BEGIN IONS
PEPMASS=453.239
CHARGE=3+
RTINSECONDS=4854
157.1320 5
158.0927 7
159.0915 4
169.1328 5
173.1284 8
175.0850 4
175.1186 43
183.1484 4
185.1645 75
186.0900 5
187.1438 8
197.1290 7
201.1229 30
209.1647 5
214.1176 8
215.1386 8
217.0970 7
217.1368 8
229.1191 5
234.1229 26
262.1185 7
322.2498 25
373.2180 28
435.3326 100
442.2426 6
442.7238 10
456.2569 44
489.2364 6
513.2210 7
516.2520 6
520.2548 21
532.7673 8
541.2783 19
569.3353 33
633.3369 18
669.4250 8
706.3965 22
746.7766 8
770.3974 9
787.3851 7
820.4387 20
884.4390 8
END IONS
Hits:
  LVNFNHLM(+15.99)PTR: 0.99
Molecular formula: C60H96N18O16S
Calculated mass: 1356.6972 Da
Measured neutral mass: 1356.695 Da
Order not shown by the fragments: L1-N3, P9-T10
Ions assigned: [(158.0927, "y1-17"), (175.1186, "y1"), (185.1645, "a2"), (214.1176, "int(VN)"), (234.1229, "int(NF-28)"), (262.1185, "int(NF)"), (373.2180, "y3"), (442.7238, "y7^2"), (456.2569, "b4-18"), (513.2210, "int(NFNH)"), (516.2520, "y8^2"), (520.2548, "y4"), (532.7673, "b9-18^2"), (569.3353, "y5-64"), (633.3369, "y5"), (706.3965, "y6-64"), (770.3974, "y6"), (820.4387, "b7-18"), (884.4390, "y7")]

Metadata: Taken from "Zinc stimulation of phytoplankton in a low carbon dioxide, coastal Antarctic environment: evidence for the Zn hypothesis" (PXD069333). Protein digestion was performed with trypsin. Acquisition was done on Orbitrap Fusion.